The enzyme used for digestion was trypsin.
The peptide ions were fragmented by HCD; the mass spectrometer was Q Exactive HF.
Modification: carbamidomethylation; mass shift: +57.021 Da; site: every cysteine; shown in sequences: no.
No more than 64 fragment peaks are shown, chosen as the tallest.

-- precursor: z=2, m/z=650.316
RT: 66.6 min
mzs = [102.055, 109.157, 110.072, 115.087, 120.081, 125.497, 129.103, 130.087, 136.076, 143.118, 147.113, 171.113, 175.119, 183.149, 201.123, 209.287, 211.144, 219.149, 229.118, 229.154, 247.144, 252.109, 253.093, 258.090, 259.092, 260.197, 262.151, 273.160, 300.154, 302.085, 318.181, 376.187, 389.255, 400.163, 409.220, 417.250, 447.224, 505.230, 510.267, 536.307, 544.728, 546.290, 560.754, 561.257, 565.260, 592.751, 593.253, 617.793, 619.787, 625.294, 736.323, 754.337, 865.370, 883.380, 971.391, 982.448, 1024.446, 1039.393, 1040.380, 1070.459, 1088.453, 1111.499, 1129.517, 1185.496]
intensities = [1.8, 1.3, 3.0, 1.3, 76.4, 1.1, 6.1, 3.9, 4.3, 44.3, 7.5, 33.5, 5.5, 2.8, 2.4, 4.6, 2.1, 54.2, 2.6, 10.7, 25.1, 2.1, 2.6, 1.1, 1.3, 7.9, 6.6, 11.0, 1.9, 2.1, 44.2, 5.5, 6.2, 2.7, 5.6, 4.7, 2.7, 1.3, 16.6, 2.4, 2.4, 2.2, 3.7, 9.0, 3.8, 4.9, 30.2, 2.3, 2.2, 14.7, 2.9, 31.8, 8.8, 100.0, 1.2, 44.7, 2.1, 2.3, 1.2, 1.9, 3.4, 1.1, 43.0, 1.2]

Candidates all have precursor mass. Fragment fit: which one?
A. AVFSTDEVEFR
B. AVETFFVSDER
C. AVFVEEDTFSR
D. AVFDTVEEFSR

C. Counting the matched b and y ions gives 6 for A, 5 for B, 14 for C and 8 for D.

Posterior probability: 99%
Fragment assignments: imm E 102.055, imm F 120.081, a2 143.118, b2 171.113, y1 175.119, VE-28 internal 201.123, VF-28 internal 219.149, VE internal 229.118, VF internal 247.144, EE internal 259.092, y2 262.151, b3 318.181, FVE internal 376.187, a4 389.255, y3 409.220, b4 417.250, FVEE internal 505.230, y4 510.267, b5 546.290, y9^2 565.260, y5 625.294, y6-18 736.323, y6 754.337, y7-18 865.370, y7 883.380, y8 982.448, y9-18 1111.499, y9 1129.517